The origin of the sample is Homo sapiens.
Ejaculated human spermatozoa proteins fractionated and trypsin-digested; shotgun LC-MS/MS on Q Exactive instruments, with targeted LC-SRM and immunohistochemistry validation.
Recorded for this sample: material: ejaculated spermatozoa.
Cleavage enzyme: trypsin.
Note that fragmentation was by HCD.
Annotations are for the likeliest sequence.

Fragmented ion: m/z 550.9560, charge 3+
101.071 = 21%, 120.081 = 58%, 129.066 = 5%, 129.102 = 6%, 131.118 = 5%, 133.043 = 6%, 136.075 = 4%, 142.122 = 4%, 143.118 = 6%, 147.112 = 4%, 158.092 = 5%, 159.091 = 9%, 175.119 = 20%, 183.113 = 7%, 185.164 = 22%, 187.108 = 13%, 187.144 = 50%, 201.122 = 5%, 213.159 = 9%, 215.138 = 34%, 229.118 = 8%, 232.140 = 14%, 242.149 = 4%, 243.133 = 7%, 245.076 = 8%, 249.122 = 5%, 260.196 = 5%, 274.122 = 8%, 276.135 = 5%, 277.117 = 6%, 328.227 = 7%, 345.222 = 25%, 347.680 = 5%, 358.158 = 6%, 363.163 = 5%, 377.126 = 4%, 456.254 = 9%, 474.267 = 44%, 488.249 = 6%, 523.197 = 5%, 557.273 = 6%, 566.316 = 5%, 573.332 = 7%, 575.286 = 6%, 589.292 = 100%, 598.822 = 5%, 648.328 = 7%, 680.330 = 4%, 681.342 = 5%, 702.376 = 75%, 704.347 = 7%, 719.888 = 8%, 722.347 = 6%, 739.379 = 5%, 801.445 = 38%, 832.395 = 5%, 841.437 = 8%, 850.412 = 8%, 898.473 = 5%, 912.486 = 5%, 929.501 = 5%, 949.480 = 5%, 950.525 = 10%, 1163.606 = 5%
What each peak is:
101.071  Imm-Q
120.081  Imm-F
133.043  Imm-C(cam)
158.092  y1-NH3
175.119  y1
185.164  VL-CO internal
187.144  a2
201.122  LD-CO internal
213.159  VL internal
215.138  b2
229.118  LD internal
232.140  y2
243.133  EL internal
245.076  DE internal
274.122  LC(+57.02) internal
276.135  FQ internal
345.222  y3
358.158  LDE internal
363.163  SFQ internal
456.254  y4-H2O
474.267  y4
488.249  b4
523.197  C(+57.02)SFQ internal
557.273  b5-H2O
575.286  b5
589.292  y5
702.376  y6
704.347  b6-H2O
722.347  b6
801.445  y7
832.395  b7-H2O
850.412  b7
929.501  y8
949.480  b8
1163.606  y10
Candidate: TLLC(+57.02)SFQVLDELGR
Probability correct: 0.99
Close rivals: n/a
Mods: carbamidomethylation on C4; Chemical formula: C72H119N19O23S; Intensity explained: 79%; Bonds covered: 11 of 13; Protein: Cathepsin F (CTSF, Q9UBX1); Residues: 103-116; Taxon: Homo sapiens; Neutral mass: 1649.846 Da